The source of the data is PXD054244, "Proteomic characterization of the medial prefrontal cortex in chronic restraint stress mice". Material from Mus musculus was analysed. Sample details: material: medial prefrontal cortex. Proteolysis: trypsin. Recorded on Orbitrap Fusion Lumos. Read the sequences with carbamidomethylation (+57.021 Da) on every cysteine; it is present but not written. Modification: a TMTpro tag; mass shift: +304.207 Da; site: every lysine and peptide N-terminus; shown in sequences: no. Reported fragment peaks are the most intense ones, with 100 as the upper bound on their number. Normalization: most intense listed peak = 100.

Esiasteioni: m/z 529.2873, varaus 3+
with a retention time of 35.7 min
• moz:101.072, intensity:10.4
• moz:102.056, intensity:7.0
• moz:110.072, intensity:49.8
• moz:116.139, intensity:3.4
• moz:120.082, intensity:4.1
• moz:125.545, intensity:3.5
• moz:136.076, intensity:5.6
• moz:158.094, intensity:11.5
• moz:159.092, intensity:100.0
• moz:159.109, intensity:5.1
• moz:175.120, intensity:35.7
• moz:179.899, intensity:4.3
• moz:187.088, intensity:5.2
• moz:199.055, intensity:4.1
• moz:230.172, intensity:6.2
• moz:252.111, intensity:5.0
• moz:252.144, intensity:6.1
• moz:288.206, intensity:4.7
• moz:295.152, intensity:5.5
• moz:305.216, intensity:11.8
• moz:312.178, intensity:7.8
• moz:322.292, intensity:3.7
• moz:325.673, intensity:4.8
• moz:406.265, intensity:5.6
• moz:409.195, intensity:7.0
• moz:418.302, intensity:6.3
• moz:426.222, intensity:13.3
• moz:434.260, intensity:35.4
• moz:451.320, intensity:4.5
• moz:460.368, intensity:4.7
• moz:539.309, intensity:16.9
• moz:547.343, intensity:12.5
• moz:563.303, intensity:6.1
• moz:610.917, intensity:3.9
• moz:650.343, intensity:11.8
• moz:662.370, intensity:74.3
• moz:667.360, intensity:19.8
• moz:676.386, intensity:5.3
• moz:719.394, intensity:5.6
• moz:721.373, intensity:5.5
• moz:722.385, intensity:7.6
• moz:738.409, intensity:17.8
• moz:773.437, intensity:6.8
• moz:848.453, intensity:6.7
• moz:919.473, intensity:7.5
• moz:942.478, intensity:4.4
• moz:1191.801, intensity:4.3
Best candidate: EIDWAQLNHR
How sure: secure, 99%
Chemical formula: C64[13C]7H109N19[15N]2O20 | Error: +4.2 ppm | Explained intensity: 79% | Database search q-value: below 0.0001 | From protein: Protein kinase C eta type (Prkch, P23298) | Taxon: Mus musculus | Observed mass: 1584.840 Da | Order not shown by the fragments: none
Annotation:
159.09,Imm-W
662.37,b3+
110.07,Imm-H
175.12,y1+
434.26,b1+
667.36,y5+
738.41,y6+
539.31,y4+
426.22,y3+
547.34,b2+
650.34,y5-NH3+
305.22,intact tag
158.09,y1-NH3+
101.07,Imm-Q
312.18,y2+
409.20,y3-NH3+
102.06,Imm-E
848.45,b4+
406.27,a1+
295.15,y2-NH3+
721.37,y6-NH3+
252.11,internal-NH
325.67,y5-NH3++